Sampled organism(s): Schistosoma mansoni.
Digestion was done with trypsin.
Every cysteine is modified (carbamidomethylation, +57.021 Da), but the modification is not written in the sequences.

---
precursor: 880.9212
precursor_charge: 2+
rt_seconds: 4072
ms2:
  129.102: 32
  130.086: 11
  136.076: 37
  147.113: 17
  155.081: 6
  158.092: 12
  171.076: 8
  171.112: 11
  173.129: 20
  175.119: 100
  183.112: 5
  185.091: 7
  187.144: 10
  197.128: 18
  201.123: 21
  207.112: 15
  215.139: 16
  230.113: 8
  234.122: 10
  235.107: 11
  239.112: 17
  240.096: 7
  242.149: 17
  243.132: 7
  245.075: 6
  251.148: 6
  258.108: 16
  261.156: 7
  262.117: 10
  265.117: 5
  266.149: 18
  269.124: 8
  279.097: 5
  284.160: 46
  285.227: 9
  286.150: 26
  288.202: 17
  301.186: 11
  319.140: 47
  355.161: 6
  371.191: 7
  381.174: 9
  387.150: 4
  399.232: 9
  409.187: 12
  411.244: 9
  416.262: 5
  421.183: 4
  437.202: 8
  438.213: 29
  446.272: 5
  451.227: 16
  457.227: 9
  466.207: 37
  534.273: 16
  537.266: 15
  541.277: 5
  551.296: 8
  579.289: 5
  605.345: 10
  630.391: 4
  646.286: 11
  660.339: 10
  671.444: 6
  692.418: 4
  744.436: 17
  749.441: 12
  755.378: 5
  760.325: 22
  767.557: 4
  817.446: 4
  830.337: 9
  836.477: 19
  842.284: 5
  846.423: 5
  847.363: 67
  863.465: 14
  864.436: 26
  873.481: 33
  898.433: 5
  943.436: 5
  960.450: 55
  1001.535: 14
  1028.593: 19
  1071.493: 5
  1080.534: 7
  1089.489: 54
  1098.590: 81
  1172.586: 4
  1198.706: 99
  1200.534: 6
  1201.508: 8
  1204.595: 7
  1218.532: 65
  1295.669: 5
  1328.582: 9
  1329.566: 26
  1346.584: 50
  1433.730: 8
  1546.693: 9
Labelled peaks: 175.12 = y1, 646.29 = y5, 760.33 = y6, 847.36 = y7, 960.45 = y8, 1089.49 = y9, 1218.53 = y10, 1346.58 = y11, 1546.69 = y13, 215.14 = b2, 158.09 = y1-NH3, 286.15 = y2-H2O, 830.34 = y7-NH3, 943.44 = y8-NH3, 1071.49 = y9-H2O, 1200.53 = y10-H2O, 1201.51 = y10-NH3, 1328.58 = y11-H2O, 1329.57 = y11-NH3, 197.13 = b2-H2O, 284.16 = b3-H2O, 187.14 = a2, 371.19 = internal IQE, 387.15 = internal QEE
Sequence: ITSIQEELSNNNNER
Estimated probability: 99%
PTMs: none
Monoisotopic mass: 1759.8337 Da
Precursor error: -3.3 ppm
Share of listed intensity explained: 37%
Bonds covered: 9 of 14
Order not shown by the fragments: I1-T2, S3-I4, N11-E14